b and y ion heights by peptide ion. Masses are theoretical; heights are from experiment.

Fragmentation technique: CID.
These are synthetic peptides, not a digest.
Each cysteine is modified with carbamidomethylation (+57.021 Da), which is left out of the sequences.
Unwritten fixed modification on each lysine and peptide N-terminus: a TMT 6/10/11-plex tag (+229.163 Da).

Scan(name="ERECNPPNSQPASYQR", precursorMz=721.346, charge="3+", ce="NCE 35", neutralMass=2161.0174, msms={258.161: (6, "b2^2+"), 303.178: (3, "y2"), 322.682: (9, "b3^2+"), 359.213: (8, "b1"), 361.185: (12, "y6^2+"), 402.697: (11, "b4^2+"), 459.719: (97, "b5^2+"), 466.241: (10, "y3"), 468.730: (2, "y8^2+"), 508.245: (60, "b6^2+"), 515.314: (5, "b2"), 525.752: (4, "y9^2+"), 553.273: (18, "y4"), 556.771: (21, "b7^2+"), 574.278: (9, "y10^2+"), 613.793: (77, "b8^2+"), 622.805: (100, "y11^2+"), 624.310: (18, "y5"), 644.357: (10, "b3"), 657.309: (59, "b9^2+"), 679.826: (3, "y12^2+"), 721.338: (1, "b10^2+"), 759.841: (1, "y13^2+"), 769.865: (5, "b11^2+"), 804.387: (5, "b4"), 805.383: (28, "b12^2+"), 848.899: (15, "b13^2+"), 849.421: (42, "y7"), 902.413: (36, "y15^2+"), 918.430: (80, "b5"), 930.431: (13, "b14^2+"), 936.453: (31, "y8"), 994.460: (63, "b15^2+"), 1015.483: (3, "b6"), 1050.496: (19, "y9"), 1147.549: (41, "y10"), 1226.578: (8, "b8"), 1244.602: (52, "y11"), 1313.611: (3, "b9"), 1358.645: (2, "y12"), 1441.669: (11, "b10"), 1518.675: (4, "y13")})

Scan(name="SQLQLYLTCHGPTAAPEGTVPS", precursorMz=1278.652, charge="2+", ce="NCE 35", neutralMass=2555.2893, msms={445.261: (2, "b2"), 558.345: (5, "b3"), 686.336: (16, "y7"), 757.373: (2, "y8"), 765.900: (4, "b11^2+"), 799.488: (10, "b5"), 864.951: (4, "b13^2+"), 900.469: (17, "b14^2+"), 935.988: (35, "b15^2+"), 962.551: (13, "b6"), 1026.510: (3, "y11"), 1049.035: (27, "b17^2+"), 1075.635: (13, "b7"), 1077.546: (9, "b18^2+"), 1083.532: (5, "y12"), 1120.554: (3, "y21^2+"), 1128.070: (22, "b19^2+"), 1176.683: (11, "b8"), 1177.604: (100, "b20^2+"), 1220.591: (4, "y13"), 1226.131: (5, "b21^2+"), 1336.713: (4, "b9"), 1380.621: (3, "y14"), 1473.772: (14, "b10"), 1481.669: (5, "y15"), 1530.794: (10, "b11"), 1594.753: (3, "y16"), 1728.894: (2, "b13"), 1757.816: (3, "y17"), 1799.931: (7, "b14"), 1870.900: (28, "y18")})

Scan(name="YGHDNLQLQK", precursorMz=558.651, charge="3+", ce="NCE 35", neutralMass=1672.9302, msms={294.161: (1, "b3^2+"), 309.213: (2, "y3^2+"), 351.674: (4, "b4^2+"), 373.242: (2, "y4^2+"), 376.276: (23, "y1"), 408.696: (31, "b5^2+"), 450.255: (1, "b2"), 465.238: (35, "b6^2+"), 486.806: (4, "y6^2+"), 504.334: (43, "y2"), 529.267: (100, "b7^2+"), 544.319: (3, "y7^2+"), 585.809: (38, "b8^2+"), 587.314: (15, "b3"), 617.418: (40, "y3"), 641.359: (4, "y9^2+"), 649.838: (19, "b9^2+"), 702.341: (3, "b4"), 745.477: (13, "y4"), 816.384: (3, "b5"), 858.561: (2, "y5"), 929.468: (5, "b6")})